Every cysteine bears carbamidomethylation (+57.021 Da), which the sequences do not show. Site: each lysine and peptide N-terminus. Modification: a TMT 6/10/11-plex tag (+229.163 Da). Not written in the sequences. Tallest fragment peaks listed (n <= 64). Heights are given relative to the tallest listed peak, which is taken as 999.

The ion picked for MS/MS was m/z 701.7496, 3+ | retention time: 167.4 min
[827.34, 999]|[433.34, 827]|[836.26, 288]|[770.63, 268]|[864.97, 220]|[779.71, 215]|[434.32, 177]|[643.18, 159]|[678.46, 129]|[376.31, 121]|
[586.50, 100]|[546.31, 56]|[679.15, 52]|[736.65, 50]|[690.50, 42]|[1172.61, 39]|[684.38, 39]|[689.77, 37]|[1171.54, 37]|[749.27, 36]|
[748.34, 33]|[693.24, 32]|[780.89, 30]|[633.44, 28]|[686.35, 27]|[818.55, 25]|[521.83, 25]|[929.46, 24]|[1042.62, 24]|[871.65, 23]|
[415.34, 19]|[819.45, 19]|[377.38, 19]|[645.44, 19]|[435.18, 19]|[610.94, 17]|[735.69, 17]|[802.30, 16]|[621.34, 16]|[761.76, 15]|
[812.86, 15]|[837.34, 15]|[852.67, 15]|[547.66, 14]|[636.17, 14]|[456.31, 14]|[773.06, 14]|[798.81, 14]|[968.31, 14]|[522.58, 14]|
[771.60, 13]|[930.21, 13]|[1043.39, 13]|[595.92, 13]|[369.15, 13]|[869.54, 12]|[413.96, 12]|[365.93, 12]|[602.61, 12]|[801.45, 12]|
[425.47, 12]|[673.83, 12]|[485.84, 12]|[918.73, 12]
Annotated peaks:
y1 +K	376.31
y2 +G	433.34
y3 +L	546.31
y4 +S	633.44
y5 +D	748.34
b7	929.46
b8 +L	1042.62
b8++	521.83
b9 +E	1171.54
b9++	586.50
b10++ +I	643.18
b11++ +A	678.46
b13++ +DS	779.71
b14++ +L	836.26
b15++ +G	864.97
b13-H2O++	770.63
b14-H2O++	827.34
y1 M+1	377.38
y2 M+1	434.32
Proposed peptide: VGTLN[+0.9840]TLLEIADSLGK, probability 90%
Modified residues: deamidation on N5
Molecular formula: C88[13C]8H165N19[15N]2O30
Calculated monoisotopic mass: 2102.2240 Da
Precursor error: +1.4 ppm
Protein: V-type proton ATPase subunit C (PAPYR_2569, A0ABQ8USQ3)
Protein positions: 42-57
Species: Paratrimastix pyriformis

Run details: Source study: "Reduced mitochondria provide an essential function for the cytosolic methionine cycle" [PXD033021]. The sample was taken from Paratrimastix pyriformis. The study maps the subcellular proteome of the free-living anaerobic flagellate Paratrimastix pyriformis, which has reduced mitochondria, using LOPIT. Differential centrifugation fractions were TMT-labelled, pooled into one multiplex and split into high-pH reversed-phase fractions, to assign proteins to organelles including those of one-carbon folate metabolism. The protease here was trypsin. Acquired on Orbitrap Fusion with CID. Fragments were measured at unit resolution, so match them within 0.5 m/z.